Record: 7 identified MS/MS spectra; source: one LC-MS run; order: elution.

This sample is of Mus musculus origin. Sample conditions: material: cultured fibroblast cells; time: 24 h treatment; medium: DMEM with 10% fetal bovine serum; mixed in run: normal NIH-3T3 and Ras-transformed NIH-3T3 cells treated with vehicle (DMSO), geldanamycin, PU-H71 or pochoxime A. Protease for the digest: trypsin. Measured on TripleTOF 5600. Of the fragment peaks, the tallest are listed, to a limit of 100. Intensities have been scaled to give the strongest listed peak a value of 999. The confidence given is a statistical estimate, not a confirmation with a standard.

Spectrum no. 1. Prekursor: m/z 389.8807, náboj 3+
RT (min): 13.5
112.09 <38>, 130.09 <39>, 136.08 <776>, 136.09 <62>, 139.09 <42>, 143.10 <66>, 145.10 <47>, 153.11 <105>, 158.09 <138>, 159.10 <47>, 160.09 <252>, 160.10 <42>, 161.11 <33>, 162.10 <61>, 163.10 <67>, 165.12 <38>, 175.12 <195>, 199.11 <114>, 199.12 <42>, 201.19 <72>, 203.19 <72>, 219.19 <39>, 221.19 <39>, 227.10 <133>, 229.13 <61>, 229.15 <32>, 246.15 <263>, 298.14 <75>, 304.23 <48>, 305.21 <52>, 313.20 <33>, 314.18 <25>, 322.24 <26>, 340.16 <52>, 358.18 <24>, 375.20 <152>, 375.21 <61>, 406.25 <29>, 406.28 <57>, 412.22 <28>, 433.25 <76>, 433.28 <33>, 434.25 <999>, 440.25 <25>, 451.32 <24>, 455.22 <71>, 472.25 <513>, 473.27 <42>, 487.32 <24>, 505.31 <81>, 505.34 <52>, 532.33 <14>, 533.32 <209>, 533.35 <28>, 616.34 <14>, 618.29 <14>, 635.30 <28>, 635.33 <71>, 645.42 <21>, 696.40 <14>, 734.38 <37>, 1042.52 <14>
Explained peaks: y2 +AR (246.15) | y3 +E (375.20) | y4 +P (472.25) | y5 +Y (635.33) | y6 +V (734.38) | b1 +[iTRAQ8plex]-E (434.25) | b2 +V (533.32) | b3 +Y (696.40) | y1-NH3 (158.09) | y2-NH3 (229.13) | y4-NH3 (455.22) | y5-NH3 (618.29) | a2 (505.34) | int. PE-CO (199.11) | int. PE (227.10) | immonium Y (136.08) | whole tag (305.21)
Candidate: [iTRAQ8plex]-EVYPEAR
Match confidence: firm
Modifications: an iTRAQ 8-plex tag on the N-terminus
Order not shown by the fragments: A6-R7

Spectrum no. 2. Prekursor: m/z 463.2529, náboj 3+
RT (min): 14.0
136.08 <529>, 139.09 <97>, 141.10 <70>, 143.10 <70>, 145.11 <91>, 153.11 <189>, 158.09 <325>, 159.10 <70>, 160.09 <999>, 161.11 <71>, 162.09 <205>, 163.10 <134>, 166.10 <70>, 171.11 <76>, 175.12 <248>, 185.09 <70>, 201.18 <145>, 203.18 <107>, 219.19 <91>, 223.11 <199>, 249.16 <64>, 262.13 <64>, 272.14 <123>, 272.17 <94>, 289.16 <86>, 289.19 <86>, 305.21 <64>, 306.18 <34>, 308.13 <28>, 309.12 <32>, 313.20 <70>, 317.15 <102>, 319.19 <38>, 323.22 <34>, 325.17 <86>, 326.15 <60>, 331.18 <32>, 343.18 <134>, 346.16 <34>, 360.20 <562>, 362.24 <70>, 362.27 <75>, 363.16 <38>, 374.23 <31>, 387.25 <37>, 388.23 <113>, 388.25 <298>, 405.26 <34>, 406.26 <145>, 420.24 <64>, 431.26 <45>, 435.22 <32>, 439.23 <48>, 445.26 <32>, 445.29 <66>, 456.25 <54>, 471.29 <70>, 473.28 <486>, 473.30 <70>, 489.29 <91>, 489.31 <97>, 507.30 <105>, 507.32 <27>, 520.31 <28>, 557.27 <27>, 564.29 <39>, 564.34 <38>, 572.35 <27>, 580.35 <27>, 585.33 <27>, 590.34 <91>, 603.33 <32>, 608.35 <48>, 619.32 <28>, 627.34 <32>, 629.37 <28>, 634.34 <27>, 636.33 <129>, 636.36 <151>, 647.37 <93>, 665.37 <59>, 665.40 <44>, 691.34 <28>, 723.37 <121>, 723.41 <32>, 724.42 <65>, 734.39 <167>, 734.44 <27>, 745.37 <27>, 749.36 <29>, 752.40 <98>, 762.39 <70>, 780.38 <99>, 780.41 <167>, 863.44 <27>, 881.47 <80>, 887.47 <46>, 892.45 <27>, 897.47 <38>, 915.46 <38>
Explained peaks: y1 +R (175.12) | y2 +N (289.16) | y3 +A (360.20) | y4 +I (473.28) | y5 +Y (636.36) | y6 +S (723.37) | y7 +G (780.41) | b1 +[iTRAQ8plex]-T (406.26) | b2 +T (507.30) | b3 +T (608.35) | b4 +G (665.37) | b5 +S (752.40) | b6 +Y (915.46) | y2-NH3 (272.14) | y3-NH3 (343.18) | y4-NH3 (456.25) | y5-NH3 (619.32) | y7-H2O (762.39) | y8-H2O (863.44) | b2-H2O (489.29) | b3-H2O (590.34) | b4-H2O (647.37) | b5-H2O (734.39) | b6-H2O (897.47) | a3 (580.35) | int. SYIA (435.22) | immonium Y (136.08) | whole tag (305.21)
Candidate: [iTRAQ8plex]-TTTGSYIANR
Match confidence: firm
Modifications: an iTRAQ 8-plex tag on the N-terminus
Order not shown by the fragments: none

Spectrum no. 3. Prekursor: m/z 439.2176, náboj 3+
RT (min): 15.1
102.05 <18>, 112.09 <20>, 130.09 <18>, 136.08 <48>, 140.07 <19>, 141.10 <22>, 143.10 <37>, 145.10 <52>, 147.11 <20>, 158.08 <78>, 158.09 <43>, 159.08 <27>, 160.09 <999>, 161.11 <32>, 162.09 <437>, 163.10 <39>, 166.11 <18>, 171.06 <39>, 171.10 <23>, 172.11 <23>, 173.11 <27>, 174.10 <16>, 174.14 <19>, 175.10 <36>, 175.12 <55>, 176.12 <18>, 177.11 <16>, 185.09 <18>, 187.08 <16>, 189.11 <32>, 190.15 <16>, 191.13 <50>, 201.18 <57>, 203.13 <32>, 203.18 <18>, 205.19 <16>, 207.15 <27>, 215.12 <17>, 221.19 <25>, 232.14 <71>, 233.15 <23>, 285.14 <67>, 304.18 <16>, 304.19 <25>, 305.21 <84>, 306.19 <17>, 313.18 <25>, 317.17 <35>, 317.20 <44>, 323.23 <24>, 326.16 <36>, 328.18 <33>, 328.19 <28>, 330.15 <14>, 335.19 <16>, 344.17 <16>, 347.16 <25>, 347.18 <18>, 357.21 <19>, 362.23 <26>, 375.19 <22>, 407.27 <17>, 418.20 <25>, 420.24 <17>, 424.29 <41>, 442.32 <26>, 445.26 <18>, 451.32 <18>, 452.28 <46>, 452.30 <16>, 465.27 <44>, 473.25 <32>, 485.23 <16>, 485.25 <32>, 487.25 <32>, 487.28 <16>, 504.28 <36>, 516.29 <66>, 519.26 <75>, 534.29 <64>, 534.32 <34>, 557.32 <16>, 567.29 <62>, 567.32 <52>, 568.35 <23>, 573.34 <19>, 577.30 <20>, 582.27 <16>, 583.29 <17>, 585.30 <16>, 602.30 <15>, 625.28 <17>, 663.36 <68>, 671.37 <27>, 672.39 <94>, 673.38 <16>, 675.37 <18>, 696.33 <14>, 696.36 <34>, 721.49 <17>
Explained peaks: y1 +R (175.12) | y2 +G (232.14) | y3 +D (347.16) | y4 +A (418.20) | y5 +T (519.26) | b1 +[iTRAQ8plex]-F (452.28) | b2 +D (567.29) | b3 +E (696.36) | y1-NH3 (158.09) | y2-NH3 (215.12) | y3-NH3 (330.15) | y6-H2O (602.30) | a1 (424.29) | immonium R-NH3 (112.09) | whole tag (305.21)
Candidate: [iTRAQ8plex]-FDETTADGR
Match confidence: good
Modifications: an iTRAQ 8-plex tag on the N-terminus
Order not shown by the fragments: none

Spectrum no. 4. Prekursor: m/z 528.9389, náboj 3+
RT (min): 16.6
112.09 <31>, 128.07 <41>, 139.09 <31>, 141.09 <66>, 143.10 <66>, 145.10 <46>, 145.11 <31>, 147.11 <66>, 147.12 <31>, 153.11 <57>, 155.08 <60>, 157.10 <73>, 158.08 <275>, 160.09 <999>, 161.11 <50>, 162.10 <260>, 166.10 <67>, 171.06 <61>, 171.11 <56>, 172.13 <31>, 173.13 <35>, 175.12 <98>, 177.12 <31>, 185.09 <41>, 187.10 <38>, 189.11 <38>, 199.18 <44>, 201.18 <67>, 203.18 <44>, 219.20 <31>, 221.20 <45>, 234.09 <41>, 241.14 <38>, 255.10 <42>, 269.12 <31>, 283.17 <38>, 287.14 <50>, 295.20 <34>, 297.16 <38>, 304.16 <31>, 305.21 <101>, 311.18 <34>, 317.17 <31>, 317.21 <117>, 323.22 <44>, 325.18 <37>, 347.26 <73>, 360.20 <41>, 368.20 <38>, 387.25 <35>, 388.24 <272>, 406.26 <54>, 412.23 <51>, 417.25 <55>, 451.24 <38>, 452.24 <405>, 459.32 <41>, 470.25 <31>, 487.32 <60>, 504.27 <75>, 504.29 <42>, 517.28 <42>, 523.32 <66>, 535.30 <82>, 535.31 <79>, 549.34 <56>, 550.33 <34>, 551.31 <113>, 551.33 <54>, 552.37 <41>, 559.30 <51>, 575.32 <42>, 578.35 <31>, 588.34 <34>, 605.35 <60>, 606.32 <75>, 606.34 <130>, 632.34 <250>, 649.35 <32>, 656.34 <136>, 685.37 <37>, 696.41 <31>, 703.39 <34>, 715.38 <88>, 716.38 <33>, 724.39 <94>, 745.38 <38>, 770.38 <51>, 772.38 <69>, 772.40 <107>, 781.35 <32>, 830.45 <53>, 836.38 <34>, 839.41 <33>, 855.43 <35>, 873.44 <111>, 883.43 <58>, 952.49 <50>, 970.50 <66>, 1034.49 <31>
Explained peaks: y1 +R (175.12) | y2 +E (304.16) | y3 +L (417.25) | y5 +AS (575.32) | y6 +G (632.34) | y8 +GM[Oxidation] (836.38) | y10 +PT (1034.49) | b1 +[iTRAQ8plex]-M[Oxidation] (452.24) | b2 +V (551.31) | y9-CH4SO (873.44) | b2-CH4SO (487.32) | a2 (523.32) | immonium R-NH3 (112.09) | whole tag (305.21)
Candidate: [iTRAQ8plex]-M[Oxidation]VPTGM[Oxidation]GASLER
Match confidence: firm
Modifications: an iTRAQ 8-plex tag on the N-terminus, oxidation on M1 and oxidation on M6
Order not shown by the fragments: P3-T4, G5-M6, A8-S9

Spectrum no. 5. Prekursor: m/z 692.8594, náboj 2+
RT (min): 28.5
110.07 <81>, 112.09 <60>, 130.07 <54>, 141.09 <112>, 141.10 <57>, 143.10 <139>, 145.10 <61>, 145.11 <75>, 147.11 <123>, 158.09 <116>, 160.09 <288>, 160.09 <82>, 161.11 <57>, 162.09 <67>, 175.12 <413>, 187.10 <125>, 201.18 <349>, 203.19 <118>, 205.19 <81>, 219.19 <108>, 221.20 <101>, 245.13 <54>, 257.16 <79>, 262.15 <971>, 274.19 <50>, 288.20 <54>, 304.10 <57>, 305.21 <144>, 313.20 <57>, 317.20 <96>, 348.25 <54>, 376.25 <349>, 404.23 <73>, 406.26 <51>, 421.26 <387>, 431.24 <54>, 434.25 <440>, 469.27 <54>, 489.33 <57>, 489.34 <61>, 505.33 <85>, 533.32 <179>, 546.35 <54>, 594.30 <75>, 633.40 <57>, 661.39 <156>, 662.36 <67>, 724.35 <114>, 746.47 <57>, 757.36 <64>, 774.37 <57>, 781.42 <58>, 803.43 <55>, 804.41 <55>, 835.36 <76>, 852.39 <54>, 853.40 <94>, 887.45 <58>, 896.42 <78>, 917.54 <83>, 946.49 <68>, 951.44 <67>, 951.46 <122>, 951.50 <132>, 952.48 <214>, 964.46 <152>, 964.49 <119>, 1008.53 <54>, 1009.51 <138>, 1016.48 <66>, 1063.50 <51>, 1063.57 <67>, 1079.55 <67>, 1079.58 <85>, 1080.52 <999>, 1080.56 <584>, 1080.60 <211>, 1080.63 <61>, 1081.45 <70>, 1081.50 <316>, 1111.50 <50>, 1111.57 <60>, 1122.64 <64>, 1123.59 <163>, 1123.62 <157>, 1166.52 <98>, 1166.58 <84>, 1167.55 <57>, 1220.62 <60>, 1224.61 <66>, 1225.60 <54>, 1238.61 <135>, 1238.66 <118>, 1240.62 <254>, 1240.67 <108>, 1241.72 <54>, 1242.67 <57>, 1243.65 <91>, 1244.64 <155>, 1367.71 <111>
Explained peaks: y1 +R (175.12) | y2 +V (274.19) | y3 +F (421.26) | y6 +MGD (724.35) | y7 +Q (852.39) | y8 +V (951.46) | b1 +[iTRAQ8plex]-E (434.25) | b2 +V (533.32) | b3 +Q (661.39) | b6 +MGD (964.46) | y1-NH3 (158.09) | y2-NH3 (257.16) | y3-NH3 (404.23) | y7-NH3 (835.36) | a1 (406.26) | a2 (505.33) | a3 (633.40) | whole tag (305.21)
Candidate: [iTRAQ8plex]-EVQMGDFVR
Match confidence: firm
Modifications: an iTRAQ 8-plex tag on the N-terminus
Order not shown by the fragments: M4-D6

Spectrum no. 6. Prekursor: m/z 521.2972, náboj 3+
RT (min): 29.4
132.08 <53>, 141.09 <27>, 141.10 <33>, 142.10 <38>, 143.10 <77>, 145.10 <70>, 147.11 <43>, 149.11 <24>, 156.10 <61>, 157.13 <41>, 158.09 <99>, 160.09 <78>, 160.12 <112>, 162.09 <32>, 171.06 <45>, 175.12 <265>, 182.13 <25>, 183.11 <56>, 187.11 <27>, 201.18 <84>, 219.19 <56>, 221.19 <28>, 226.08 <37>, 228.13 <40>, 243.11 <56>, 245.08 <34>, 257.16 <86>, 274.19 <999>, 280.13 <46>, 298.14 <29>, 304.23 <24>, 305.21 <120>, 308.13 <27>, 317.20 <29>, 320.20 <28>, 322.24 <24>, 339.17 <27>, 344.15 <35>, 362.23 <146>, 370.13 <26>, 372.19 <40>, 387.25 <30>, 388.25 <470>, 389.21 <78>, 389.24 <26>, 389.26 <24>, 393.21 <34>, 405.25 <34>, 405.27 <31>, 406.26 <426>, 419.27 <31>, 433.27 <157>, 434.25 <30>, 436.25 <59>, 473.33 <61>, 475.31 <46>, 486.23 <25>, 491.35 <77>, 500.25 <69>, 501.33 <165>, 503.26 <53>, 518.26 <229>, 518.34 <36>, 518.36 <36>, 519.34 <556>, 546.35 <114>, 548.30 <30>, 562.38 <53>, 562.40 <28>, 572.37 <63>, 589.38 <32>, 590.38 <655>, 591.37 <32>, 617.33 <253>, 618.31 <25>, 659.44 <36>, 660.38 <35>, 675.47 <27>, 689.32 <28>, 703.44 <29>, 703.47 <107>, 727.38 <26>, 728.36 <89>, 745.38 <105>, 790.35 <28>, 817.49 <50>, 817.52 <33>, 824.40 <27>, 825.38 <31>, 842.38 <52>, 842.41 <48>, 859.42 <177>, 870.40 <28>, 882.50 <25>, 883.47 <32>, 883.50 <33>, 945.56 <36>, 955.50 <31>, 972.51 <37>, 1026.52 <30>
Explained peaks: y1 +R (175.12) | y2 +V (274.19) | y3 +D (389.21) | y4 +E (518.26) | y5 +V (617.33) | y6 +Q (745.38) | y7 +N (859.42) | y8 +L (972.51) | b1 +[iTRAQ8plex]-T (406.26) | b2 +I (519.34) | b3 +A (590.38) | b4 +L (703.47) | b5 +N (817.52) | b6 +Q (945.56) | y1-NH3 (158.09) | y2-NH3 (257.16) | y3-NH3 (372.19) | y4-H2O (500.25) | y6-H2O (727.38) | y6-NH3 (728.36) | y7-NH3 (842.41) | y8-NH3 (955.50) | y9-NH3 (1026.52) | b2-H2O (501.33) | b3-H2O (572.37) | a2 (491.35) | a3 (562.38) | a4 (675.47) | int. LN (228.13) | int. NQ (243.11) | int. ED (245.08) | int. VED (344.15) | whole tag (305.21)
Candidate: [iTRAQ8plex]-TIALNQVEDVR
Match confidence: firm
Modifications: an iTRAQ 8-plex tag on the N-terminus
Order not shown by the fragments: none

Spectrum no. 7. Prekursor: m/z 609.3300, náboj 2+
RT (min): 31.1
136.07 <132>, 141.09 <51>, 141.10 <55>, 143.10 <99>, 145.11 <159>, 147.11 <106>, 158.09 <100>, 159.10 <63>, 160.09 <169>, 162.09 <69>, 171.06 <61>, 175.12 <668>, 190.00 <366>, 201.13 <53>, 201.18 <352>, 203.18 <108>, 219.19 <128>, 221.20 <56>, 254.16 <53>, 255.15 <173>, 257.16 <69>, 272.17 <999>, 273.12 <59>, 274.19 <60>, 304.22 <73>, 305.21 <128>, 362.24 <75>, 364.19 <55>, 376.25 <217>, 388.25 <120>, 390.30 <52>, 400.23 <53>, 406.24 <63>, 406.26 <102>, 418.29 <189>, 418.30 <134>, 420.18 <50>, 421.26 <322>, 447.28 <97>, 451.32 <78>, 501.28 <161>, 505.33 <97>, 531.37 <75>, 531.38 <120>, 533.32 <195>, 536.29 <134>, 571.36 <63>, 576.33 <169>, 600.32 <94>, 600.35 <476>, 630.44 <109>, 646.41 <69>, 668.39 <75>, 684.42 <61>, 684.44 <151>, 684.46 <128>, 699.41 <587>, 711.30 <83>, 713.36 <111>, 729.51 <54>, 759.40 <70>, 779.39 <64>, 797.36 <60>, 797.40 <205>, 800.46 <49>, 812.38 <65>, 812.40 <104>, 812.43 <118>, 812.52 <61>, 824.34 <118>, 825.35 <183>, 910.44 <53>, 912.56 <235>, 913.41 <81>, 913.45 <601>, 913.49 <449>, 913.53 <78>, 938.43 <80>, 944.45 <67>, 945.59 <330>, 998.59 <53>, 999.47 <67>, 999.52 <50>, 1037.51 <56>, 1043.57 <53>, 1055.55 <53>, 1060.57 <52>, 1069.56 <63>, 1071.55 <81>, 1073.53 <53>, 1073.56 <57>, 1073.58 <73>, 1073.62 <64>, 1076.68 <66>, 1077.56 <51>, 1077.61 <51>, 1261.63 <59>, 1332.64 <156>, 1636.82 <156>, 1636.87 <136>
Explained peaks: y1 +R (175.12) | y2 +V (274.19) | y3 +F (421.26) | y4 +D (536.29) | y6 +FE (812.40) | b1 +[iTRAQ8plex]-T (406.26) | b4 +FED (797.40) | b5 +F (944.45) | y1-NH3 (158.09) | y2-NH3 (257.16) | b4-H2O (779.39) | precursor-H2O²⁺ (600.32)
Candidate: [iTRAQ8plex]-TFEDFVR
Match confidence: good
Modifications: an iTRAQ 8-plex tag on the N-terminus
Order not shown by the fragments: F2-E3